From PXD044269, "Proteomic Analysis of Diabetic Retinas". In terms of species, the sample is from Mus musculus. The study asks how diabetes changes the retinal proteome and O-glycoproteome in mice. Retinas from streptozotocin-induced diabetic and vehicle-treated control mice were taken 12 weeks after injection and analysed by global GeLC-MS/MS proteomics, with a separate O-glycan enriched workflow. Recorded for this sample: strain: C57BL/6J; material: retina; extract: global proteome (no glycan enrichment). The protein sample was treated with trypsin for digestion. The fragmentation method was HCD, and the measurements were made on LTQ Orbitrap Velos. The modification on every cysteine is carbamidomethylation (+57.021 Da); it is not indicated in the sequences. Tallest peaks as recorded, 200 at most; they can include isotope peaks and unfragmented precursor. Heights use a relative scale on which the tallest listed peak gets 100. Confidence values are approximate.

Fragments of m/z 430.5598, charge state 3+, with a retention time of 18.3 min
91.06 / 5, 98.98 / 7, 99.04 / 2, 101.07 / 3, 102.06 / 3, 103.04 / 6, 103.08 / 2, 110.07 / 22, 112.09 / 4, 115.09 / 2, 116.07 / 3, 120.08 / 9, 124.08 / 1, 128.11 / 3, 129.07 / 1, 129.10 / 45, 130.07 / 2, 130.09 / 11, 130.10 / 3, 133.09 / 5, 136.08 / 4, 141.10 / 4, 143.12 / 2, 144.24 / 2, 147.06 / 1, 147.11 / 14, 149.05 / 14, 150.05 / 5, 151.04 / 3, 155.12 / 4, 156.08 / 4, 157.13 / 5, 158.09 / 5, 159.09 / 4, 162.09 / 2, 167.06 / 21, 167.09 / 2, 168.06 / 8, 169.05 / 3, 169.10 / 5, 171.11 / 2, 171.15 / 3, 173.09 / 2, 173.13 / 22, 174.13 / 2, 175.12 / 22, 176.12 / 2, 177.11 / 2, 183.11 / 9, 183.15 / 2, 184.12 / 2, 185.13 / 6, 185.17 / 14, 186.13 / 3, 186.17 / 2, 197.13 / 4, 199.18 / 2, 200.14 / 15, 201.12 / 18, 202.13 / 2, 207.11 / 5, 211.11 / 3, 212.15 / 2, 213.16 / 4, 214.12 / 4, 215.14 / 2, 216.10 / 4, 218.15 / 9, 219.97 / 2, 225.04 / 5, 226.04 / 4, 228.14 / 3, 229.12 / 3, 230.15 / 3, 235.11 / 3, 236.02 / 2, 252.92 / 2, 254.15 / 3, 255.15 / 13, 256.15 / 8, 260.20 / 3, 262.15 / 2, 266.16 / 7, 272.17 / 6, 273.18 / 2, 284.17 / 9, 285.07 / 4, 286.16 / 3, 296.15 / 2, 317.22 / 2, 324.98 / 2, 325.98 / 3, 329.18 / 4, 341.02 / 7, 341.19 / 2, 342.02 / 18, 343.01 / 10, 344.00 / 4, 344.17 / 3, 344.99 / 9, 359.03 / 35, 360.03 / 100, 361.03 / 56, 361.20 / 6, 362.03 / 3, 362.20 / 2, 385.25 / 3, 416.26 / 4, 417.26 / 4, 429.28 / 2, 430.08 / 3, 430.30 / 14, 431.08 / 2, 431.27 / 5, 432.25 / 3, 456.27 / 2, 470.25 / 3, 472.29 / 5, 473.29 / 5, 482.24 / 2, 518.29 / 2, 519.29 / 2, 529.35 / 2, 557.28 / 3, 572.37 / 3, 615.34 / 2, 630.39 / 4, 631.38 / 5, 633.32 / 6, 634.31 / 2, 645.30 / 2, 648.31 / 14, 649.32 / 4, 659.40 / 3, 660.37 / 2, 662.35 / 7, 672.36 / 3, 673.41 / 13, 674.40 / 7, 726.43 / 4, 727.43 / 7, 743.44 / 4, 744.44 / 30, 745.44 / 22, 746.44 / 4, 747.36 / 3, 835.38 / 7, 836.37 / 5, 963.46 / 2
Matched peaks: y1 at 147.11, y2 at 284.17, y3 at 470.25, y4 at 557.28, y6 at 835.38, y7 at 963.46, y7^2 at 482.24, b2 at 214.12, y1-H2O at 129.10, y1-NH3 at 130.09, imm(H) at 110.07, imm(Y) at 136.08, imm(W) at 159.09, y1-H2O 13C at 130.10
Matches:
1. VNLKYDSWHK (confidence 0.90)
Elemental formula: C60H88N16O16
Calculated mass: 1288.6564 Da
Mass error: +0.9 ppm
Explained intensity: 13%
Cleavages seen: 7 of 9
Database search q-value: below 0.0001
Observed mass: 1288.658 Da